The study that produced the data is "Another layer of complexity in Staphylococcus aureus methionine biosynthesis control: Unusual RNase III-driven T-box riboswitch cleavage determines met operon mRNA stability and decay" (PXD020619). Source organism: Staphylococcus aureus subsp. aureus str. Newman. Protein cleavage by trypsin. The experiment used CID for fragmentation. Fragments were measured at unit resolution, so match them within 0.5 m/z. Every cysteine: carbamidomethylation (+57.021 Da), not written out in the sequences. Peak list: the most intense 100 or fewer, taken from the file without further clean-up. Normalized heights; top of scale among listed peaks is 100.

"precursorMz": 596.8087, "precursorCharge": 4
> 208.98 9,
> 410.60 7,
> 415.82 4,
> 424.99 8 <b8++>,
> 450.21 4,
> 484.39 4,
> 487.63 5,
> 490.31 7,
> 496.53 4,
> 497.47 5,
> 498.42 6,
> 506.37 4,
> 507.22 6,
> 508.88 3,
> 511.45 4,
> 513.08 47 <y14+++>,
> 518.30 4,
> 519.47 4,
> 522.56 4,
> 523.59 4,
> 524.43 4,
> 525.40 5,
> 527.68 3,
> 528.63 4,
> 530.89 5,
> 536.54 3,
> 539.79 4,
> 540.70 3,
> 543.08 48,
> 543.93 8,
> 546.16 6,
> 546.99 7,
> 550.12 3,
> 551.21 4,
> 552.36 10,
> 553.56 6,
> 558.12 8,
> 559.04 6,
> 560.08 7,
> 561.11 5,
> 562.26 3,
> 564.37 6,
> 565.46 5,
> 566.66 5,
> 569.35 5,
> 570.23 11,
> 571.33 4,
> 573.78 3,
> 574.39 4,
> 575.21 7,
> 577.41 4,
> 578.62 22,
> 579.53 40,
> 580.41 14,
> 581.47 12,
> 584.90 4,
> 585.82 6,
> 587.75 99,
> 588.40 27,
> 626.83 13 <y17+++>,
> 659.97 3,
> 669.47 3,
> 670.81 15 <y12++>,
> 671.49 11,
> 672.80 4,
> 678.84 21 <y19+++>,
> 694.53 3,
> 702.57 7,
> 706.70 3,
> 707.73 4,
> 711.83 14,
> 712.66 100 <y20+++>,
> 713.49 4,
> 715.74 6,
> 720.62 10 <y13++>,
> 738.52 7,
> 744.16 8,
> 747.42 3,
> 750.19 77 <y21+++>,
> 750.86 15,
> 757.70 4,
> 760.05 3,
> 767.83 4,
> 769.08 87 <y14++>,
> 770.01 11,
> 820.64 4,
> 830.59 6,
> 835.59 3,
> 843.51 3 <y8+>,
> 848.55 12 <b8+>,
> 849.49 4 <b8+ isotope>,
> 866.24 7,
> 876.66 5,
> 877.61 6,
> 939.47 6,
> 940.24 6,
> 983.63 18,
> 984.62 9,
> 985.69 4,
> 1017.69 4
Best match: K[+8.0142]LTGVFGHPVSDR[+10.0083]ENSMTAGPR[+10.0083] 99%
Chemical formula: C82[13C]18H162N22[15N]10O32S; Calculated mass: 2383.2061 Da; Precursor mass error: -0.2 ppm; Share of listed intensity explained: 36%; Cleavages seen: 8 of 21; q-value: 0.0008; Neutral mass: 2383.206 Da